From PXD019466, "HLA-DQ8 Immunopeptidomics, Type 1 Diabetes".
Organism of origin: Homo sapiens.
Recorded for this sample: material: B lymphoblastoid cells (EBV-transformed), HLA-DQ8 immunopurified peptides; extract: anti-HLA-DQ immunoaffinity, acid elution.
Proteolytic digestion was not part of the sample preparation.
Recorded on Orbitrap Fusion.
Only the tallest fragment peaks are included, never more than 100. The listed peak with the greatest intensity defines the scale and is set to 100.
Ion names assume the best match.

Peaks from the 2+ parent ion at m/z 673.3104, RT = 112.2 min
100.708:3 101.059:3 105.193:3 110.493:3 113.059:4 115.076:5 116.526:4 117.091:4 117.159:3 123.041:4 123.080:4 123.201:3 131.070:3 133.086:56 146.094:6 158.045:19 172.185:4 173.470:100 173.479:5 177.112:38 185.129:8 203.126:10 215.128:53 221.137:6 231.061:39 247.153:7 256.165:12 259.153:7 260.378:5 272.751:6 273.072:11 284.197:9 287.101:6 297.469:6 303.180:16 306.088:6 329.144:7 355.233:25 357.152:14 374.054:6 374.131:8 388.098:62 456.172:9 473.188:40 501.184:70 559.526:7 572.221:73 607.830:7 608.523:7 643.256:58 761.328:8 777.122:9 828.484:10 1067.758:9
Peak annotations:
ion	m/z
b5	572.221
b4	501.184
b3	388.098
b6	643.256
a4	473.188
internal AALV	355.233
b1	158.045
internal IAA	256.165
b2	273.072
internal ALV	284.197
y4-H2O	374.131
internal VDN	329.144
internal DNG	287.101
Candidate: [Acetyl]-DDDIAALVVDNGS (99%)
Mods: acetylation on the N-terminus | Theoretical neutral mass: 1344.6045 Da | Bond coverage: 6 of 12 | Protein match: Actin, cytoplasmic 1 (ACTB, P60709) | Residues: 2-14 | Species: Homo sapiens | Measured neutral mass: 1344.606 Da | Order taken from the database: L7-S13